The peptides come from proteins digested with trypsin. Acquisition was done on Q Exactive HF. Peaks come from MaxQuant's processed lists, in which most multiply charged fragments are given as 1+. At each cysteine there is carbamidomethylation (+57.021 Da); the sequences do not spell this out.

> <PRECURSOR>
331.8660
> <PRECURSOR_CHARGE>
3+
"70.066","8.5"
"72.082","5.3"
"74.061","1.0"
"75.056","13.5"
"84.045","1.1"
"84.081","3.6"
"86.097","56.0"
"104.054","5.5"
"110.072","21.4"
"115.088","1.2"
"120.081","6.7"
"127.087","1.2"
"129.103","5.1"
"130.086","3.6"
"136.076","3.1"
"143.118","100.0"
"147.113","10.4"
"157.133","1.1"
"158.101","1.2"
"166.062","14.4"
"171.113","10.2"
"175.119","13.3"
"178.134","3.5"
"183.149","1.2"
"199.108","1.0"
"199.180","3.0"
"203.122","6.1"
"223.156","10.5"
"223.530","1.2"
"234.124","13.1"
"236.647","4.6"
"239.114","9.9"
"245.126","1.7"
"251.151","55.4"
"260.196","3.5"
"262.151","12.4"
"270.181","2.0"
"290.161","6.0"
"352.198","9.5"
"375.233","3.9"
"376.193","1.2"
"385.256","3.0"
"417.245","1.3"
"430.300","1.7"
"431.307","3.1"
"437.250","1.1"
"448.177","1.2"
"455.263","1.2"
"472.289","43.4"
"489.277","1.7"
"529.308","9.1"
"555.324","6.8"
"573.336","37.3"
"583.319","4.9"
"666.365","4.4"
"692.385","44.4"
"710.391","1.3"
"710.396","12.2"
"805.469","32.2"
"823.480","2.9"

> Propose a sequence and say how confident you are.
GILHTPISR
Chance of being right: 99%

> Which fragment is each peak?
- a2, 143.118
- immonium L/I, 86.097
- int LH, 251.151
- y6-H2O, 692.385
- y4, 472.289
- y5, 573.336
- y7-H2O, 805.469
- immonium H, 110.072
- y1, 175.119
- y2, 262.151
- y6, 710.396
- int LH-CO, 223.156
- b2, 171.113
- int HT, 239.114
- int LHT, 352.198
- immonium P, 70.066
- y5-H2O, 555.324
- y4++, 236.647
- y3, 375.233
- y7, 823.480
- y2-NH3, 245.126
- y4-NH3, 455.263
- immonium T, 74.061
- int TP, 199.108

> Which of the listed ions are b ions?
b2.

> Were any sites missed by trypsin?
None.